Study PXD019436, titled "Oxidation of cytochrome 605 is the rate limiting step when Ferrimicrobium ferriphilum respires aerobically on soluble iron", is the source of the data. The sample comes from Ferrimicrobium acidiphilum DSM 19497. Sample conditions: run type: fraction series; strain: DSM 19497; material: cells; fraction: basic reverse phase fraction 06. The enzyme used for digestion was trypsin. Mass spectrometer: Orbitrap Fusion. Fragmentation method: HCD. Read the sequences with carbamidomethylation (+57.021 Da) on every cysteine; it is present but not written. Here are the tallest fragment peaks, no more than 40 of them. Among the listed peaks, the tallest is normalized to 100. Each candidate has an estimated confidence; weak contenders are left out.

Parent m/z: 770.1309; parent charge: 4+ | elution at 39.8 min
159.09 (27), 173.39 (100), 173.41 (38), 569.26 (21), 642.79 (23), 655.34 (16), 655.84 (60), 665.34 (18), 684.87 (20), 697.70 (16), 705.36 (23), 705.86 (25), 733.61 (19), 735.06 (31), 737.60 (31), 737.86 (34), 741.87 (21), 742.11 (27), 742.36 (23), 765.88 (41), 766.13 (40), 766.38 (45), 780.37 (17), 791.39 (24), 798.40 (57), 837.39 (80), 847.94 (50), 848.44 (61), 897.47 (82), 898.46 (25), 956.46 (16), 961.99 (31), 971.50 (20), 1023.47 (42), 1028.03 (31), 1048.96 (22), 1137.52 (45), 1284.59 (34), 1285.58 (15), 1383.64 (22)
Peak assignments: immonium W (159.09), y9++ (569.26), y10++ (642.79), y5 (665.34), b14++ (705.36), y12++ (741.87), prec-NH3++++ (765.88), prec-NH3++++ 13C (766.13), prec-NH3++++ 13C2 (766.38), y6 (780.37), b15++ (798.40), y7 (837.39), b16++ (847.94), b16++ 13C (848.44), b17++ (897.47), y25+++ (956.46), b18-H2O++ (961.99), y8 (1023.47), b19++ (1028.03), y9 (1137.52), y10 (1284.59), y11 (1383.64)
Match: LPGTTASTNNARPQWVVFNWGDFHSFK - very likely, 90%
Modifications: none; Calculated mass: 3076.4944 Da; Error: +0.0 ppm; Intensity explained: 60%; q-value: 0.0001; From protein: LysM domain protein (FEAC_27610, A0A0D8FQV6); Protein positions: 90-116; Protein's organism: Ferrimicrobium acidiphilum; Observed mass: 3076.494 Da